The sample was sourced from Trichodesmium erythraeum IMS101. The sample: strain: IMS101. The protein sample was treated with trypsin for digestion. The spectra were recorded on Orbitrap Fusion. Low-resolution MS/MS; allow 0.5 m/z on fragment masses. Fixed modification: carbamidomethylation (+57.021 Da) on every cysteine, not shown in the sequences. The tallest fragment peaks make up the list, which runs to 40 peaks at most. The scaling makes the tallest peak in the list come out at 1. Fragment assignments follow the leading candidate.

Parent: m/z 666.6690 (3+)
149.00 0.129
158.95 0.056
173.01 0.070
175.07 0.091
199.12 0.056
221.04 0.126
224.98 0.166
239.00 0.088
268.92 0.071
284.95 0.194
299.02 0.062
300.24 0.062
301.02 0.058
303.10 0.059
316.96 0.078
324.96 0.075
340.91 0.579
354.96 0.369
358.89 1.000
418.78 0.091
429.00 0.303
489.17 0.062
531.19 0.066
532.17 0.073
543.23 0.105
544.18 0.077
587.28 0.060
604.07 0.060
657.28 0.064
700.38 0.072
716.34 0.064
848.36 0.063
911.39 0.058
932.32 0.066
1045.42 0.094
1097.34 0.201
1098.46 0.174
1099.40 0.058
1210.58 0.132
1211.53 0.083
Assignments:
y6++	358.89
y9	1097.34
y9 M+1	1098.46
y10	1210.58
y1	175.07
y10 M+1	1211.53
y4	532.17
b2	173.01
b6-H2O	657.28
y6	716.34
b5	489.17
y2	303.10
imm. W	158.95
What it could be:
1. ATMANWLLSYMAINDKR, 99%
Mods: none; Molecular formula: C88H140N24O25S2; Theoretical neutral mass: 1996.9863 Da; Mass error: -0.6 ppm; Explained intensity: 39%; Bond coverage: 8 of 16; Protein: DUF1823 domain-containing protein (Tery_2882, Q110M0); Location: 107-123; Organism: Trichodesmium erythraeum; Precursor neutral mass: 1996.985 Da; Order taken from the database: A1-T2, M3-N5, W6-L7, S9-M11, A12-I13, N14-D15